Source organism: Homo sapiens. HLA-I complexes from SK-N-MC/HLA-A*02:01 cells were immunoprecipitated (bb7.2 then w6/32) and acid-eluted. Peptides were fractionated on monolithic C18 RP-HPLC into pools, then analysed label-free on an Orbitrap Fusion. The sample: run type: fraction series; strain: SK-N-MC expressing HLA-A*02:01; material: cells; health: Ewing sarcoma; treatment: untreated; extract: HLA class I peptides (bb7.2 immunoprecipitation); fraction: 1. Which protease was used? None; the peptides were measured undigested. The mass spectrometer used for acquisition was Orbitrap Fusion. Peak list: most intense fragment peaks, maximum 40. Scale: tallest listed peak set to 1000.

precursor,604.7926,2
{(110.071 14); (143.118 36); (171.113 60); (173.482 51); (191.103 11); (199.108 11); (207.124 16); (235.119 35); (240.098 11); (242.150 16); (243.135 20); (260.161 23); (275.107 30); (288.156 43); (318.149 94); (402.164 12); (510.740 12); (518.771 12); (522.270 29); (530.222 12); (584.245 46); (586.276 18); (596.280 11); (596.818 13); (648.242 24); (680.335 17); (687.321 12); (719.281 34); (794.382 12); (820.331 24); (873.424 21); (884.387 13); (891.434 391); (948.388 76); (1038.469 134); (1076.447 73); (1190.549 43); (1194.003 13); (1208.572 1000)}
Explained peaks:
Imm-H: 110.07
a2: 143.12
b2: 171.11
y2: 191.10
y3: 288.16
b3: 318.15
y5: 522.27
p-NH3++: 596.28
y7: 680.34
b7: 687.32
y8: 794.38
y9-H2O: 873.42
y9: 891.43
y10: 1038.47
p: 1208.57
Putative peptide: AVM(ox)PNGTPHPTA (99%)
Modifications: oxidation on M3; Formula: C51H81N15O17S; Error: +4.2 ppm; Explained intensity: 75%; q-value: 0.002; Organism: Homo sapiens